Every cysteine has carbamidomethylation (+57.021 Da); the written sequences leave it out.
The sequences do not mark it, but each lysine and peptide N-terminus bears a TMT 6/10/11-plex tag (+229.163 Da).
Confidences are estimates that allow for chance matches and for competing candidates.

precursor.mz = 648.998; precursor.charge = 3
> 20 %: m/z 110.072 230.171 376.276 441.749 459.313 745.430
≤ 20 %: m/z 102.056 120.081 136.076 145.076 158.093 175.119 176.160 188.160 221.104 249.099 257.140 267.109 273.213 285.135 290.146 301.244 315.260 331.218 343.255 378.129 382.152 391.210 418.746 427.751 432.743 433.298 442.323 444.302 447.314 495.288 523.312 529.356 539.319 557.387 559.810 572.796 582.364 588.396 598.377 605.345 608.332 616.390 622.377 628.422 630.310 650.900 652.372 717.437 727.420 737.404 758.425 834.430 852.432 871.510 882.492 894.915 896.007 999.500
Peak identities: 102.06 = E immonium | 110.07 = H immonium | 120.08 = F immonium | 136.08 = Y immonium | 230.17 = cleaved tag | 249.10 = int. EH-H2O | 257.14 = int. HF-CO | 267.11 = int. EH | 285.14 = int. HF | 315.26 = a1+ | 343.26 = b1+ | 376.28 = y1+ | 378.13 = int. FDD | 432.74 = b6-H2O++ | 441.75 = b6++ | 442.32 = b2+ | 459.31 = y2-CH4SO+ | 523.31 = y2+ | 529.36 = b3+ | 572.80 = b8++ | 588.40 = a4+ | 598.38 = b4-H2O+ | 616.39 = b4+ | 622.38 = y3-CH4SO+ | 630.31 = b9++ | 717.44 = a5+ | 727.42 = b5-H2O+ | 737.40 = y4-CH4SO+ | 745.43 = b5+ | 852.43 = y5-CH4SO+ | 882.49 = b6+ | 999.50 = y6-CH4SO+
Match: LVSSEHFDDYM(ox)K (prob. 99%)
Modified residues: oxidation on M11
Explained intensity: 75%
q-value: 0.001
Protein: Myelin P2 protein (Pmp2, P24526)
Protein positions: 11-22
Species: Mus musculus
Precursor neutral mass: 1943.972 Da

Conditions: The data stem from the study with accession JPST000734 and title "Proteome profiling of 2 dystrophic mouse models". The origin of the sample is Mus musculus. Sample conditions: strain: C57BL/6 background; material: tibialis anterior muscle; health: mixed: healthy and Duchenne muscular dystrophy models; time: 16 weeks of age; multiplexed genotypes: wild type, mdx, mdx52 (3 mice each); fraction: IEF fraction 49. enzyme=trypsin. Spectra were recorded on Q Exactive using HCD fragmentation.